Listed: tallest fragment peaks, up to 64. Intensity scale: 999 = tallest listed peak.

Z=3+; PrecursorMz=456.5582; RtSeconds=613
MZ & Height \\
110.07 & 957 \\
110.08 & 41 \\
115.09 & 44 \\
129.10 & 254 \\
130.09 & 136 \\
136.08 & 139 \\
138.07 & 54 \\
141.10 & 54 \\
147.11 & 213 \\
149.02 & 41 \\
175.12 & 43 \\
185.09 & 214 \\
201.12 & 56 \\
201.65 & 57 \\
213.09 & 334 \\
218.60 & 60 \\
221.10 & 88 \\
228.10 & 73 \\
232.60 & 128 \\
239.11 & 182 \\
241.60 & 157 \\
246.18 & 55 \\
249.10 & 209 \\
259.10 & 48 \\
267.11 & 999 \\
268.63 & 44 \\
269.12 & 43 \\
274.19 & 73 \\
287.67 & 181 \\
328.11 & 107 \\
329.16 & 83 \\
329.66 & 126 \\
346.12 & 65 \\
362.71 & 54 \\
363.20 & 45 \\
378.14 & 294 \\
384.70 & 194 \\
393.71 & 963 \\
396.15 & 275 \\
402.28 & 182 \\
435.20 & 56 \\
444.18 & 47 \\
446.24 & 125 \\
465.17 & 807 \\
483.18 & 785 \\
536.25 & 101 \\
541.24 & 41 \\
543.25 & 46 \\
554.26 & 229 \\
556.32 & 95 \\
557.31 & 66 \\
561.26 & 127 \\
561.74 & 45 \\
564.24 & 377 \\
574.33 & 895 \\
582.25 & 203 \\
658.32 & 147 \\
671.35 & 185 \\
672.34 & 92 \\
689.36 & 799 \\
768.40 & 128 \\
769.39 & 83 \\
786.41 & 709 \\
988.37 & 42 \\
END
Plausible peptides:
1. HEESVPDGDRVK	confident
Modifications: none | Theoretical neutral mass: 1366.6477 Da | Error: +3.7 ppm | Intensity explained: 85% | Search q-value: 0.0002 | Source protein: Uncharacterized protein (LOC106568918, A0A1S3LWL1) | Residues: 67-78 | Observed mass: 1366.653 Da | Residues whose order the peaks leave open: H1-E2, G8-D9
Peaks accounted for: 267.11 -> b2 | 393.71 -> y7(2+) | 110.07 -> imm. H | 574.33 -> y5 | 465.17 -> b4-H2O | 689.36 -> y6 | 483.18 -> b4 | 786.41 -> y7 | 564.24 -> b5-H2O | 213.09 -> internal PD | 378.14 -> b3-H2O | 396.15 -> b3 | 129.10 -> y1-H2O | 554.26 -> a5 | 185.09 -> internal PD-CO | 147.11 -> y1 | 249.10 -> b2-H2O | 582.25 -> b5 | 384.70 -> y7-H2O(2+) | 671.35 -> y6-H2O | 239.11 -> a2 | 402.28 -> y3 | 287.67 -> y5(2+) | 130.09 -> y1-NH3 | 768.40 -> y7-H2O | 328.11 -> internal EES-H2O | 556.32 -> y5-H2O | 672.34 -> y6-NH3 | 329.16 -> internal GDR | 769.39 -> y7-NH3 | 557.31 -> y5-NH3 | 346.12 -> internal EES | 201.65 -> y3(2+) | 246.18 -> y2 | 259.10 -> internal EE | 444.18 -> internal DGDR | 561.74 -> b10(2+) | 541.24 -> internal PDGDR

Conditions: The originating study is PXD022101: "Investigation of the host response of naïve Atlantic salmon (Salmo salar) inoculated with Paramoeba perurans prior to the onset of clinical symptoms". In terms of species, the sample is from Salmo salar. Serum diluted in Tris/SDS buffer, reduced with DTT, FASP clean-up, iodoacetamide alkylation, trypsin digestion, C18 StageTip desalting; 60 min C18 nanoLC gradient, Q Exactive data-dependent top-12 HCD, label-free. Conditions of this sample: material: blood serum. Peptides were generated by digestion with trypsin. Acquired on Q Exactive with HCD.